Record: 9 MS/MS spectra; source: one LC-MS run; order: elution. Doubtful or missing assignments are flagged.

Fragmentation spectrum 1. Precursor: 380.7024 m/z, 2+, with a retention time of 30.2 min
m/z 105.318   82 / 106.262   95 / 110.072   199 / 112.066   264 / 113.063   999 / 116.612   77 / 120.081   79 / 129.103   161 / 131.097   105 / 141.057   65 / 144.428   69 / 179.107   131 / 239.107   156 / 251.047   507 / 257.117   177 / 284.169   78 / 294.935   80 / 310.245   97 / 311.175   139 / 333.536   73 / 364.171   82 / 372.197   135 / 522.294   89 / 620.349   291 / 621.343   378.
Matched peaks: nothing assigned
Ranked matches: not identified
Observed mass: 759.390 Da

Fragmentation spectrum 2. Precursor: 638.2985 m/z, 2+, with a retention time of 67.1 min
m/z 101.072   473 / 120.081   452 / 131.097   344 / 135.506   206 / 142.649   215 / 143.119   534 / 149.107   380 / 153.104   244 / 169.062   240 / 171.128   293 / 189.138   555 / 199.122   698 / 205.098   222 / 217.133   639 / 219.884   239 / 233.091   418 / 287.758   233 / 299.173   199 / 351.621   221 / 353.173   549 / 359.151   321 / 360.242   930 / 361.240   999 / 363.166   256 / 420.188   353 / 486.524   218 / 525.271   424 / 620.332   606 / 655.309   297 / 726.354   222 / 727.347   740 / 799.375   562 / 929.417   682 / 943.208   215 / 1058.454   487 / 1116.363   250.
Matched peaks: nothing assigned
Ranked matches: unassigned
Observed mass: 1274.582 Da

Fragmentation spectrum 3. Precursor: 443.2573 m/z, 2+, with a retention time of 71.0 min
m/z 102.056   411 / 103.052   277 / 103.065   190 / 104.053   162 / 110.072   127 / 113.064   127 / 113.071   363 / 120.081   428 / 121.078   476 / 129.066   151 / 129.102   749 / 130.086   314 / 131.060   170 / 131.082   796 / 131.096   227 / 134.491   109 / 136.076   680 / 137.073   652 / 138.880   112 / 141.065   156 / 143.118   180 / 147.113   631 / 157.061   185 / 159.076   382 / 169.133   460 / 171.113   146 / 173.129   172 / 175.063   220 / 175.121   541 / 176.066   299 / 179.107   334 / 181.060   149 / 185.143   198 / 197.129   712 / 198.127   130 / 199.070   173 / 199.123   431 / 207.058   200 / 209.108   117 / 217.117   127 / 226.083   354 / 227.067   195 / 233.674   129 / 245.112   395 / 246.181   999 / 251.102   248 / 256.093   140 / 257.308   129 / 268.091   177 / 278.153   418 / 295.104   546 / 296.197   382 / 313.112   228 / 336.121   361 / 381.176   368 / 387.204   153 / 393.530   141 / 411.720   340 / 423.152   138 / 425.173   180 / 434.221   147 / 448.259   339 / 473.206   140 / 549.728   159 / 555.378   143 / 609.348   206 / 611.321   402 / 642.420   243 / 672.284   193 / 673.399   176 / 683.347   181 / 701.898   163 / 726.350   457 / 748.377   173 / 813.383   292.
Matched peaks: nothing assigned
Ranked matches: none found
Observed mass: 884.500 Da

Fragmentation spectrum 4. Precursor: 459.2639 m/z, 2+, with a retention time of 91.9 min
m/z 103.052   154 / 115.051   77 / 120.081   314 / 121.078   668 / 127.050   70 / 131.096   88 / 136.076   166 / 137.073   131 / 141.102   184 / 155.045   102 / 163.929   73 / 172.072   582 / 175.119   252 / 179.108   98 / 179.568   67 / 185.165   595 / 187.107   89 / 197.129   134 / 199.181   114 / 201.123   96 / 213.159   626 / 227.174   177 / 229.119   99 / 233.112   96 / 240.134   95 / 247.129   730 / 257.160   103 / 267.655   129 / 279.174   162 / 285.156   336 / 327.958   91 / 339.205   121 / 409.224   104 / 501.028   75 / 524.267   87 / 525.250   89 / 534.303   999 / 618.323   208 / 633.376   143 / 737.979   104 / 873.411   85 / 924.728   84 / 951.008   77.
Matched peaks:
136.08,imm(Y)
155.05,b2-NH3
172.07,b2
175.12,y1
257.16,a3
267.66,y4²⁺
285.16,b3
534.30,y4
633.38,y5
Ranked matches: {"GNLVPVYR": "likely"}
Observed mass: 916.513 Da

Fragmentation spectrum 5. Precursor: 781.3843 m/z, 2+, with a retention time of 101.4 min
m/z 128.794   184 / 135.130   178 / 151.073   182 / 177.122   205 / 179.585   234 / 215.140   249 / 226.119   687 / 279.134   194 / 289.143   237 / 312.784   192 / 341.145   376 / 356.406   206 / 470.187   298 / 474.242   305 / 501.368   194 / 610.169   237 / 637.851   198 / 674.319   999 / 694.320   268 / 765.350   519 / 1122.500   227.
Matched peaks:
215.14,b2
341.15,int(PQD)
470.19,int(PQDE)
674.32,y12²⁺
694.32,y6
765.35,y7
1122.50,y10
Ranked matches: {"ITPQDEIAGM[Oxidation]DVTR": "likely"}
Observed mass: 1560.754 Da

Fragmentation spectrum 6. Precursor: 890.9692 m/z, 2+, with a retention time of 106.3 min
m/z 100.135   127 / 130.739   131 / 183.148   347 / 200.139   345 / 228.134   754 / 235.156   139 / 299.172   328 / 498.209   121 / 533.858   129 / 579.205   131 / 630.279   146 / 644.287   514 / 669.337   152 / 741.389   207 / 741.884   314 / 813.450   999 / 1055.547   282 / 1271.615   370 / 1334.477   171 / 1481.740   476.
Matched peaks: nothing assigned
Ranked matches: none found
Observed mass: 1779.924 Da

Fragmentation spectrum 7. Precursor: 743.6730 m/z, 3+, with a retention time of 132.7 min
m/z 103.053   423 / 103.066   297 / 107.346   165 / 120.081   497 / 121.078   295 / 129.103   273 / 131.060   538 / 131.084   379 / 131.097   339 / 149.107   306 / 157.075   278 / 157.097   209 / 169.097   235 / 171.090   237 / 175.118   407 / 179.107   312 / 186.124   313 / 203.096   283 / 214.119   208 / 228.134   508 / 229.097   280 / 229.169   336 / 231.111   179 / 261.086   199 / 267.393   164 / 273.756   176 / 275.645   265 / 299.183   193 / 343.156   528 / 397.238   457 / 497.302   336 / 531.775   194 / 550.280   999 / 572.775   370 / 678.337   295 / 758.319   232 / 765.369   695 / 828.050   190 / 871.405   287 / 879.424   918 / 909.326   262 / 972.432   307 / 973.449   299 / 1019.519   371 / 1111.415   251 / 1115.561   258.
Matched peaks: nothing assigned
Ranked matches: unassigned
Observed mass: 2227.997 Da

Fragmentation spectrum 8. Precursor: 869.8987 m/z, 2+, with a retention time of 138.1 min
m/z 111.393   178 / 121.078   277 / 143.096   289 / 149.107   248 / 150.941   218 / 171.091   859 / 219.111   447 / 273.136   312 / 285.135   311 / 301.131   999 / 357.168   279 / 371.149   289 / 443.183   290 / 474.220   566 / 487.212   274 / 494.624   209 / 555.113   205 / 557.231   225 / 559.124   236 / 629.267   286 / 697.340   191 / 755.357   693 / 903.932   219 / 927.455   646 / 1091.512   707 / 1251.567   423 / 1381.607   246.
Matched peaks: nothing assigned
Ranked matches: no confident match
Observed mass: 1737.783 Da

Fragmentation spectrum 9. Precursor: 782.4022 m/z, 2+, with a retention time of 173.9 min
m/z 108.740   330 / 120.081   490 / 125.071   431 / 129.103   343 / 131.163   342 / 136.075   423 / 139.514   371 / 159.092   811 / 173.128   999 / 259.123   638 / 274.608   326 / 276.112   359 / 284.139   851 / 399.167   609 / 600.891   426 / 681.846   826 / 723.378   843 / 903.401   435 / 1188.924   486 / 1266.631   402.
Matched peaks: nothing assigned
Ranked matches: no reliable match
Observed mass: 1562.790 Da

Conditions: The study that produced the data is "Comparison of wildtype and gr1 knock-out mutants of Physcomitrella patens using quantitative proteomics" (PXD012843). Sample origin: Physcomitrium patens. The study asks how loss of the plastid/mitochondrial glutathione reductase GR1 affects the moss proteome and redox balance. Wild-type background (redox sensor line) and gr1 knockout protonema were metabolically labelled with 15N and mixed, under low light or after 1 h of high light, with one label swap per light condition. 15N metabolic labelling of protonema, mill homogenisation, SDS extraction, FASP tryptic digestion; nanoLC C18 50 cm gradient on Q Exactive Plus, positive mode, top-12 HCD data-dependent acquisition. Experimental condition: material: protonema; treatment: low light; mixed genotypes: wild type background (plastid roGFP2 sensor line) and gr1 knockout. Proteins were subjected to digestion with trypsin. Fragmentation = HCD.